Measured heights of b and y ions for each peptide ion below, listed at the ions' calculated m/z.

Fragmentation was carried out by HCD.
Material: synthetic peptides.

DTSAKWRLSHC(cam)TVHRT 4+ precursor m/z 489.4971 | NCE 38
{120.066, 9} = y1
{207.116, 13} = y3++
{217.082, 27} = b2
{256.651, 5} = y4++
{276.167, 21} = y2
{307.174, 2} = y5++
{387.190, 25} = y6++
{413.226, 100} = y3
{455.719, 13} = y7++
{484.914, 12} = y11+++
{499.235, 5} = y8++
{512.294, 96} = y4
{527.612, 26} = y12+++
{551.291, 29} = y13+++
{555.777, 8} = y9++
{580.302, 61} = y14+++
{591.804, 15} = b10++
{613.342, 86} = y5
{613.985, 6} = y15+++
{633.828, 13} = y10++
{726.867, 66} = y11++
{773.372, 67} = y6
{790.915, 31} = y12++
{826.434, 12} = y13++
{910.431, 6} = y7
{997.463, 5} = y8

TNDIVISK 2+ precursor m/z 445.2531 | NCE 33
{147.113, 29} = y1
{216.098, 22} = b2
{234.145, 100} = y2
{331.125, 26} = b3
{347.229, 56} = y3
{444.209, 4} = b4
{446.297, 54} = y4
{559.381, 17} = y5
{674.408, 30} = y6
{788.451, 13} = y7

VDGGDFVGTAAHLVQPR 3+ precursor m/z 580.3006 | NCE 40
{175.119, 17} = y1
{215.103, 51} = b2
{272.124, 6} = b3
{272.172, 51} = y2
{329.146, 5} = b4
{375.224, 38} = y6++
{400.230, 36} = y3
{410.743, 11} = y7++
{444.173, 5} = b5
{446.262, 9} = y8++
{496.785, 9} = y9++
{499.299, 57} = y4
{525.296, 27} = y10++
{574.830, 13} = y11++
{591.241, 3} = b6
{612.383, 59} = y5
{648.365, 4} = y12++
{749.442, 52} = y6
{762.900, 1} = y15++
{820.479, 35} = y7
{891.516, 28} = y8
{992.564, 16} = y9
{1049.585, 100} = y10
{1148.653, 22} = y11
{1295.722, 3} = y12

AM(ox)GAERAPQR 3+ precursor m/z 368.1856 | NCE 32
{175.119, 19} = y1
{200.619, 2} = y3++
{219.080, 2} = b2
{303.178, 2} = y2
{314.188, 11} = y5++
{378.709, 7} = y6++
{400.230, 15} = y3
{414.228, 18} = y7++
{442.738, 100} = y8++
{471.267, 14} = y4
{516.256, 11} = y9++

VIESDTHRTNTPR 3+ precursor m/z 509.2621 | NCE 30
{213.160, 7} = b2
{491.762, 10} = y8++
{549.276, 2} = y9++
{592.792, 20} = y10++
{657.313, 100} = y11++
{713.855, 23} = y12++

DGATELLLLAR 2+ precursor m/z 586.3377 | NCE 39
{173.056, 91} = b2
{175.119, 42} = y1
{244.093, 34} = b3
{246.156, 27} = y2
{345.140, 10} = b4
{359.240, 38} = y3
{472.324, 70} = y4
{474.183, 4} = b5
{585.408, 98} = y5
{587.267, 4} = b6
{698.492, 100} = y6
{827.535, 62} = y7
{928.583, 54} = y8
{999.620, 4} = y9

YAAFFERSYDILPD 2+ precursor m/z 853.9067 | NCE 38
{231.098, 100} = y2
{235.108, 12} = b2
{306.145, 7} = b3
{344.182, 4} = y3
{453.213, 1} = b4
{885.425, 2} = b7
{1107.532, 2} = y9
{1250.548, 58} = b10
{1363.632, 9} = b11
{1476.716, 3} = b12

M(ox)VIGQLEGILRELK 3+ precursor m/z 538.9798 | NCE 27
{147.113, 3} = y1
{247.111, 18} = b2
{260.197, 7} = y2
{360.195, 12} = b3
{414.769, 4} = y7++
{479.290, 3} = y8++
{535.832, 9} = y9++
{599.861, 4} = y10++
{628.372, 61} = y11++
{658.425, 3} = y5
{678.371, 2} = b12++
{684.914, 100} = y12++
{734.448, 10} = y13++
{828.530, 6} = y7
{957.573, 3} = y8
{1070.657, 2} = y9

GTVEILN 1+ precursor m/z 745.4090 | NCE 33
{133.061, 15} = y1
{246.145, 31} = y2
{258.145, 15} = b3
{387.187, 100} = b4
{500.271, 31} = b5

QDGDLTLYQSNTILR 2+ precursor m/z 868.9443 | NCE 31
{175.119, 18} = y1
{244.093, 14} = b2
{288.203, 11} = y2
{301.114, 6} = b3
{401.287, 6} = y3
{416.141, 26} = b4
{502.335, 12} = y4
{529.225, 8} = b5
{616.378, 11} = y5
{630.273, 5} = b6
{703.410, 41} = y6
{743.357, 3} = b7
{831.468, 56} = y7
{906.420, 1} = b8
{994.532, 100} = y8
{1107.616, 57} = y9
{1208.663, 55} = y10
{1321.747, 14} = y11
{1436.774, 3} = y12
{1493.796, 9} = y13
{1608.823, 3} = y14